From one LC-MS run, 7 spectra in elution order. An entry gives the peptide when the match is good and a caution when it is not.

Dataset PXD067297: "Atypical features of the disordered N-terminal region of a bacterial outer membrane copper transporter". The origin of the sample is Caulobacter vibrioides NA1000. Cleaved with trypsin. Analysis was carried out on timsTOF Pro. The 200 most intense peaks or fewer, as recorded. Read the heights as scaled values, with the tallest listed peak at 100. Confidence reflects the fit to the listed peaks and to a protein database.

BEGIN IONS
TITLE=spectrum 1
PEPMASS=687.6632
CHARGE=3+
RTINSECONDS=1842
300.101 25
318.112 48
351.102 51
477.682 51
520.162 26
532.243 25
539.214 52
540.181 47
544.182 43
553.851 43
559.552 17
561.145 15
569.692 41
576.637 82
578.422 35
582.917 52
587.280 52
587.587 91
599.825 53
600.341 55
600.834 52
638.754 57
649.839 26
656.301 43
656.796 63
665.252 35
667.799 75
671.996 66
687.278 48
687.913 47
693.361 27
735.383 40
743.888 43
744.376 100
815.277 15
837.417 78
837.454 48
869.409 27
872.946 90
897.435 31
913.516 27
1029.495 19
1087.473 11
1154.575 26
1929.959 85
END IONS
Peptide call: MGEAWTADEREQQLIQR (75%)
Fragment matches:
693.361: y11++
743.888: y12++
1929.959: y16+
318.112: b3+
735.383: y12-NH3++
300.101: b3-H2O+

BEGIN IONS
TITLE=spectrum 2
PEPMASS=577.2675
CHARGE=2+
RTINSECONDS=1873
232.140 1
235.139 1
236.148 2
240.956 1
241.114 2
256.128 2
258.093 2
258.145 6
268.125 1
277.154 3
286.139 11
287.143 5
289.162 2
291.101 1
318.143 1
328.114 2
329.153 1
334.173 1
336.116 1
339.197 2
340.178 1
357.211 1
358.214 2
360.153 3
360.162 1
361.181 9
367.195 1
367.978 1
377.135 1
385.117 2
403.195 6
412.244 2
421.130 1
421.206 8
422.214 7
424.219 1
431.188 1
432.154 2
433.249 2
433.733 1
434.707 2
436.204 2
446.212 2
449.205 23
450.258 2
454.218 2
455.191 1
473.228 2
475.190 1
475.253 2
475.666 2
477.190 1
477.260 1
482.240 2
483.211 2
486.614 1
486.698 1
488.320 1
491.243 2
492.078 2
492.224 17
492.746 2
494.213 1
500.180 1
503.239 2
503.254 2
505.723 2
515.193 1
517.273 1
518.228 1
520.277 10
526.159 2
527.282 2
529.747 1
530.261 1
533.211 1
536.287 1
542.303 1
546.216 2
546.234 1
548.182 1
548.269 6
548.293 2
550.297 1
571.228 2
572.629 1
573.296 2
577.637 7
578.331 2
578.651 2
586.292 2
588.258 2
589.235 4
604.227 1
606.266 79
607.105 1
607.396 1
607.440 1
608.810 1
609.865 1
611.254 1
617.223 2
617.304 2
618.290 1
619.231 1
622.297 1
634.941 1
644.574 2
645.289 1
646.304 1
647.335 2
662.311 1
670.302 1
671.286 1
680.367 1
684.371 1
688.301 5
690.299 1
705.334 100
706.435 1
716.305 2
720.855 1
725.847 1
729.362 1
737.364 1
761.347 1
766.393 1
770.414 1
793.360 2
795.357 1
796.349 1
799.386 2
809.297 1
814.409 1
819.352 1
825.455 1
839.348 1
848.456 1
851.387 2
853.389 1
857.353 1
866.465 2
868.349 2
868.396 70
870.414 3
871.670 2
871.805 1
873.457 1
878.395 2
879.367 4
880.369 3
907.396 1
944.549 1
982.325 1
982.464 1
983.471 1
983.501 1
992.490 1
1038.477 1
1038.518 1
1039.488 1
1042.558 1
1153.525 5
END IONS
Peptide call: no confident match

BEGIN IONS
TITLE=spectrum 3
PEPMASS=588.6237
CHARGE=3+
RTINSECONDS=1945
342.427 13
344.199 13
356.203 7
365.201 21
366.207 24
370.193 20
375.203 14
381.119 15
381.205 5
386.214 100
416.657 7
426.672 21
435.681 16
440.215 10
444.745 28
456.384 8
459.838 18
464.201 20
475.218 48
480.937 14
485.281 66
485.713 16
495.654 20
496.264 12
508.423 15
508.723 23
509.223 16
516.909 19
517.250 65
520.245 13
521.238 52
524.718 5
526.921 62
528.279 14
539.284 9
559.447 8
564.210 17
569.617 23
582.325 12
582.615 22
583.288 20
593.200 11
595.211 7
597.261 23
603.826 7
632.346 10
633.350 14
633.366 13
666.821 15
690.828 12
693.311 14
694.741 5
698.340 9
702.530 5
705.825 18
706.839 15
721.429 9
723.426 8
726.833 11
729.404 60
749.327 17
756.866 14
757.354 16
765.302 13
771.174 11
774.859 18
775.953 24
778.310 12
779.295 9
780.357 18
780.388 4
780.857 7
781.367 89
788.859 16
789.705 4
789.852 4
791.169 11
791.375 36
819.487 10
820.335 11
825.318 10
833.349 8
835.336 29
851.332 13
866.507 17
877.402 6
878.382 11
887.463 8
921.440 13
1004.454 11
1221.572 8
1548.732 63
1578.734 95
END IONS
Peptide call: no reliable match

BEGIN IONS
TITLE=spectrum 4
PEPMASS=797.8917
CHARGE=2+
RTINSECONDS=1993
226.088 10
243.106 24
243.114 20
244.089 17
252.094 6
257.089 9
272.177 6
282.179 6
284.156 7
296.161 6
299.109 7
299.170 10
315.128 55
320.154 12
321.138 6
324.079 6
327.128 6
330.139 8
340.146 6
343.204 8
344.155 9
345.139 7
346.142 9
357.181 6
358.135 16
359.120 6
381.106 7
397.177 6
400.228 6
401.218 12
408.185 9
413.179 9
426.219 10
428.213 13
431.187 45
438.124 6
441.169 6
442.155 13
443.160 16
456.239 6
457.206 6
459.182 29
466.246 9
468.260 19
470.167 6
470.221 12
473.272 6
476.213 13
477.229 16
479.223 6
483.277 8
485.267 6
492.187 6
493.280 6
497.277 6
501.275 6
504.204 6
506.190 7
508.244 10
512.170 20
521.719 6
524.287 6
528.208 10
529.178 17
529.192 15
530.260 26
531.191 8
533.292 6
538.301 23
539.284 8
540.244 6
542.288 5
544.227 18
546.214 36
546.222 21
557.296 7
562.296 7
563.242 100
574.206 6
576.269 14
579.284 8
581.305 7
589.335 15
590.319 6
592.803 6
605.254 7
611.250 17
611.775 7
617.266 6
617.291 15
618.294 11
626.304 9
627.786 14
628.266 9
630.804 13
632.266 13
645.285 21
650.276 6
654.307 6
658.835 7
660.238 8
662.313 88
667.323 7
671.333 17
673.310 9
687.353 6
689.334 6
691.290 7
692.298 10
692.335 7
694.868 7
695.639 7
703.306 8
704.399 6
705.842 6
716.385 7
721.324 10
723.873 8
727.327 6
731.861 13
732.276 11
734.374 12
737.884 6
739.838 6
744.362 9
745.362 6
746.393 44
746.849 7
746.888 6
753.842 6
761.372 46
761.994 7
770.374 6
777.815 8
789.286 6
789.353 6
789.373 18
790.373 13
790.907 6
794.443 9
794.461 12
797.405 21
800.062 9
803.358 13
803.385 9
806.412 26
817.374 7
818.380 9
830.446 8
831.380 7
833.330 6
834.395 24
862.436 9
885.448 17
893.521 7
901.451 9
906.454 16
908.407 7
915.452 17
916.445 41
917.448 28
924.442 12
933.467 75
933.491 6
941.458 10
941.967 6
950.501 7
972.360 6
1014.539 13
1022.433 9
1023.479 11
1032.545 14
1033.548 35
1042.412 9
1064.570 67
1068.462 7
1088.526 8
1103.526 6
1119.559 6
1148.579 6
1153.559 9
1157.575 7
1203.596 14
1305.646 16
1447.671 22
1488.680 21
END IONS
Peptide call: no reliable match

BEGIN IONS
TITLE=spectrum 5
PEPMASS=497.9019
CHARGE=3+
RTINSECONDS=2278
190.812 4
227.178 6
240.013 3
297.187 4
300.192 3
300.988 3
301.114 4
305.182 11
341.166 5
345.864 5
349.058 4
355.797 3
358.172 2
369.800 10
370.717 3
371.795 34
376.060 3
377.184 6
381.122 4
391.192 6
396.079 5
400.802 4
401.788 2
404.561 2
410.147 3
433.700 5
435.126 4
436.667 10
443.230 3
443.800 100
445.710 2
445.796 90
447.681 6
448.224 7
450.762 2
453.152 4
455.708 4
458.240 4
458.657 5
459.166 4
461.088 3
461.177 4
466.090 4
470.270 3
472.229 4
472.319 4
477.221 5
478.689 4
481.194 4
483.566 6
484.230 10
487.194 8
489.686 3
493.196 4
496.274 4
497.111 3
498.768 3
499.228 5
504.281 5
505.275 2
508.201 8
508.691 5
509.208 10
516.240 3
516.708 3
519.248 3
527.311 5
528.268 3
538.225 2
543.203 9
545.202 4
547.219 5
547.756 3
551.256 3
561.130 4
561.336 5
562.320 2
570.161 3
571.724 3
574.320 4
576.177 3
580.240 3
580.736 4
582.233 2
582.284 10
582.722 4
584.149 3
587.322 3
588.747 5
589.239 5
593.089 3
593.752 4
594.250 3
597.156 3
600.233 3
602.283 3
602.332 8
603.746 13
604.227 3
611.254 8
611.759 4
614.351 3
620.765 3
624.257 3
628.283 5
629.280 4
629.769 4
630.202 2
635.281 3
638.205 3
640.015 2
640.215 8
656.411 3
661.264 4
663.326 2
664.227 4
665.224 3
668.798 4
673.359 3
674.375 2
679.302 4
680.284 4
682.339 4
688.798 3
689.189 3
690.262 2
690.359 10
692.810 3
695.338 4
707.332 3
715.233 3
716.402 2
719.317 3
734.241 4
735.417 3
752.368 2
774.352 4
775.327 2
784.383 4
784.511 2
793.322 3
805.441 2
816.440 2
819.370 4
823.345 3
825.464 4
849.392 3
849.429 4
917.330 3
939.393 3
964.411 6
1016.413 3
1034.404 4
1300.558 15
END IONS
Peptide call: no reliable match

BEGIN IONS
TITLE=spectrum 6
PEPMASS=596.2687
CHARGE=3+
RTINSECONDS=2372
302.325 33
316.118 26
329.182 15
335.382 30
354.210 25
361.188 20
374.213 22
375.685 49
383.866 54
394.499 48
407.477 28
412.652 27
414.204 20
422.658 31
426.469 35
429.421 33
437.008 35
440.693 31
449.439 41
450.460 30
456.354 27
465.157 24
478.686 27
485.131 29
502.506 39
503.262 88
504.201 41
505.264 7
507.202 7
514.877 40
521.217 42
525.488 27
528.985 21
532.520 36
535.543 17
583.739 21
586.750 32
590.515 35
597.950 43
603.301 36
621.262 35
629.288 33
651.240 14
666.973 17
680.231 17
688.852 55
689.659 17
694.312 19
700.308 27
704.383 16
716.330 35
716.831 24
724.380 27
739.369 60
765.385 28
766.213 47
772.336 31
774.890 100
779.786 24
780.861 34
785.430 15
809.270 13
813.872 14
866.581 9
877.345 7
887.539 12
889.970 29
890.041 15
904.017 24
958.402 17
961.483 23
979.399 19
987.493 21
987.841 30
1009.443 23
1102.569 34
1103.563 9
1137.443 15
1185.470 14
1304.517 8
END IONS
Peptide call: not identified

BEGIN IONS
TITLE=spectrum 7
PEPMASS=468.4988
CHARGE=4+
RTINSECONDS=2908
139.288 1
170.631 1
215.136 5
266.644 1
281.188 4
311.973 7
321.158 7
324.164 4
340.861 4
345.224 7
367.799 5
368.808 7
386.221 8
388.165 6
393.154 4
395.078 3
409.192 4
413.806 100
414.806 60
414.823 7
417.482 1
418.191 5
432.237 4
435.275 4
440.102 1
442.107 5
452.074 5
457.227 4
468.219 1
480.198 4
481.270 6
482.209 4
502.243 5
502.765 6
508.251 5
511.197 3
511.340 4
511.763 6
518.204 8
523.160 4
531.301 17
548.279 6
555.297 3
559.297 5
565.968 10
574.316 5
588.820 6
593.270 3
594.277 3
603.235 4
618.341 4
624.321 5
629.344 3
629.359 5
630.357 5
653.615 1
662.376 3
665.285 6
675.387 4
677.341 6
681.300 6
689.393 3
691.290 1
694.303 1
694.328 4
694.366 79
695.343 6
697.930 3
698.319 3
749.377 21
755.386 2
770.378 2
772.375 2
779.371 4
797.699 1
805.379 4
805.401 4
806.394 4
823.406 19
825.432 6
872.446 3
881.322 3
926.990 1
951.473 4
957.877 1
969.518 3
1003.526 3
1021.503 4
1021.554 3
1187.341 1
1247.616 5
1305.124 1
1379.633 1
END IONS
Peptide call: no reliable match